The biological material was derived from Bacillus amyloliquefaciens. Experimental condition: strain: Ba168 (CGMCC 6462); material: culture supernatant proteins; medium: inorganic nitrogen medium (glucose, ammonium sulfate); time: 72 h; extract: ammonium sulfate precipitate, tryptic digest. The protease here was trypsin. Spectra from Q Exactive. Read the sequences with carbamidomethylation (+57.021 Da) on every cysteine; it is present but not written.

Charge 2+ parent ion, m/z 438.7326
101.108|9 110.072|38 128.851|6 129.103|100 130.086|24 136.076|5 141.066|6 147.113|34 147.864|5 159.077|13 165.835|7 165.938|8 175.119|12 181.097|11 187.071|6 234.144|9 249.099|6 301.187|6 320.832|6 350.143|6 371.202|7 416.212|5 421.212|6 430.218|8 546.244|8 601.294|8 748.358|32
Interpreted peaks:
147.113	y1+ +K
234.144	y2+ +S
371.202	y3+ +H
601.294	y5+ +ET
748.358	y6+ +F
129.103	y1-H2O+
130.086	y1-NH3+
101.108	a1+
430.218	prec-NH3++
110.072	imm(H)
Putative peptide: KFETHSK - confident
Mods: none
Molecular formula: C39H61N11O12
Precursor neutral mass: 875.451 Da
Order taken from the database: E3-T4